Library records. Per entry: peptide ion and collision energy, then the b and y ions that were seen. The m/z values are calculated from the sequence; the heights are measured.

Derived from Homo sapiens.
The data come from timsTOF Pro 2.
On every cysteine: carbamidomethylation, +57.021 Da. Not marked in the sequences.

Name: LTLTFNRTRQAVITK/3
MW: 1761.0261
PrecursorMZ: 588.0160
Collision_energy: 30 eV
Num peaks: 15
248.160 74 y2
361.245 41 y3
576.339 41 b5
593.854 37 y10^2
616.349 26 b10^2
651.867 6 b11^2
659.409 21 y6
667.389 6 y11^2
701.402 26 b12^2
717.912 44 y12^2
757.944 100 b13^2
774.454 67 y13^2
808.468 54 b14^2
824.978 34 y14^2
846.483 12 b7

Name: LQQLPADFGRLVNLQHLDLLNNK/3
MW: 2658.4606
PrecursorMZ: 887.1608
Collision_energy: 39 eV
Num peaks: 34
242.150 18 b2
370.208 58 b3
375.199 20 y3
483.293 62 b4
483.772 20 y8^2
580.345 9 b5
601.367 13 y5
604.343 24 y10^2
620.346 15 b11^2
651.382 5 b6
661.365 12 y11^2
669.880 25 b12^2
716.394 11 y6
726.902 41 b13^2
766.409 18 b7
767.441 29 y13^2
829.478 12 y7
847.473 26 b15^2
913.478 16 b8
916.002 18 b16^2
947.536 15 y16^2
966.537 5 y8
972.544 12 b17^2
1030.058 16 b18^2
1040.568 6 y18^2
1089.095 100 y19^2
1094.595 15 y9
1143.142 17 b20^2
1145.637 31 y20^2
1209.666 39 y21^2
1257.185 8 b22^2
1321.722 17 y11
1338.753 8 b12
1452.796 7 b13

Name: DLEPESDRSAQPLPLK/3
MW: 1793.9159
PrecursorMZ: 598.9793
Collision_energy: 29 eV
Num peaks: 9
229.118 20 b2
357.250 29 y3
358.161 14 b3
455.214 30 b4
567.386 23 y5
606.341 31 y11^2
670.862 16 y12^2
719.388 100 y13^2
783.910 38 y14^2

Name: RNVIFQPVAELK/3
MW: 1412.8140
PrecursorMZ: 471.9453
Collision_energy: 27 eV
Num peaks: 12
271.151 40 b2
370.220 82 b3
389.239 40 y3
460.277 60 y4
483.304 89 b4
559.345 55 y5
572.342 61 y10^2
630.372 32 b5
656.398 100 y6
758.431 53 b6
784.456 55 y7
931.525 47 y8